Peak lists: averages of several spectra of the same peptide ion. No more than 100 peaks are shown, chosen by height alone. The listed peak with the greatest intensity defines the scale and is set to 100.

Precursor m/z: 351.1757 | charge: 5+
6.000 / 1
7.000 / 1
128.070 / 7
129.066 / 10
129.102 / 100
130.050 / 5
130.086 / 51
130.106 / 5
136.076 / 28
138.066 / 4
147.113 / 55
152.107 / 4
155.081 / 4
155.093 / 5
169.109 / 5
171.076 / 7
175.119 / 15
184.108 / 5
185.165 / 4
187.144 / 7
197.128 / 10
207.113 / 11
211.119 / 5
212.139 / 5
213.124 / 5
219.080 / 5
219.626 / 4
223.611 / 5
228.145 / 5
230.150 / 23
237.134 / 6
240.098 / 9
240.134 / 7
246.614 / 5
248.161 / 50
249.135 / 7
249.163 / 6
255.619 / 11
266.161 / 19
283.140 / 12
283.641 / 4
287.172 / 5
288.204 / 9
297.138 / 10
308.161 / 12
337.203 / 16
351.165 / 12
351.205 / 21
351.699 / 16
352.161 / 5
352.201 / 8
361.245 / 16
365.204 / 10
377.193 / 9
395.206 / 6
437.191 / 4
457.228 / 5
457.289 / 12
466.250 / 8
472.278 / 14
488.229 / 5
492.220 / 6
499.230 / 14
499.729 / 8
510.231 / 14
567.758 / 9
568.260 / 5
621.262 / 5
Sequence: HKEDMEARHEQLTK, high, 99%
Intensity explained: 57% | Bonds covered: 8 of 13 | Protein: Uncharacterized protein YdcY (ydcY, P64455) | Species: Escherichia coli | Order not shown by the fragments: H1-K2, M5-R8, E10-Q11
Interpreted peaks: 147.113 -> y1 +K | 248.161 -> y2 +T | 361.245 -> y3 +L | 266.161 -> b2 +HK | 395.206 -> b3 +E | 510.231 -> b4 +D | 255.619 -> b4^2 | 499.230 -> b8^2 | 567.758 -> b9^2 +H | 129.102 -> y1-H2O | 130.086 -> y1-NH3 | 230.150 -> y2-H2O | 472.278 -> y4-NH3 | 249.135 -> b2-NH3 | 377.193 -> b3-H2O | 492.220 -> b4-H2O | 246.614 -> b4-H2O^2 | 228.145 -> internal AR | 365.204 -> internal ARH | 488.229 -> internal MEAR | 130.106 -> y1-H2O M+1 | 249.163 -> y2 M+1 | 499.729 -> b8^2 M+1 | 568.260 -> b9^2 M+1

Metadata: The sample was prepared from Escherichia coli. Fragmented by HCD.